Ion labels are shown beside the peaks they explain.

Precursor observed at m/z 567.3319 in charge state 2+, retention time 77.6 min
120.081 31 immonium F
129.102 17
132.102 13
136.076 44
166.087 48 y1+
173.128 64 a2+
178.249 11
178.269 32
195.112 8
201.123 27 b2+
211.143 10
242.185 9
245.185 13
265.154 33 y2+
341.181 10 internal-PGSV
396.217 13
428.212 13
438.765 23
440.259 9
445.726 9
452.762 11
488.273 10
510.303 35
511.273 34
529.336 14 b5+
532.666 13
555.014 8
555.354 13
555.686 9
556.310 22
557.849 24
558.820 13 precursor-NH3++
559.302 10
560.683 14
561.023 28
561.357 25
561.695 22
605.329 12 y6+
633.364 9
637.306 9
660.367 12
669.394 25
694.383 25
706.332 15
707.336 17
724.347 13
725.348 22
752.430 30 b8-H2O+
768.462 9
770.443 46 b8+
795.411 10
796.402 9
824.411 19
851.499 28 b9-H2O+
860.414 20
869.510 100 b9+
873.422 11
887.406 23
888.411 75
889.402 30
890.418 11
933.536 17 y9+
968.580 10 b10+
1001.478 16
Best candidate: SILKSPGSVVF [99%]
PTMs: none
Theoretical neutral mass: 1132.6492 Da
Precursor error: +0.0 ppm
Share of listed intensity explained: 35%
Protein match: Renin receptor (ATP6AP2, O75787)
Protein positions: 20-30
Protein's organism: Homo sapiens

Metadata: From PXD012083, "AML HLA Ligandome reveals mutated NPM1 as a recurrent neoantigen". The sample analysed here came from Homo sapiens. The sample: clinical group: acute myeloid leukemia; extract: HLA-bound peptides (immunoprecipitation). The samples were not digested with a protease. Note that fragmentation was by HCD.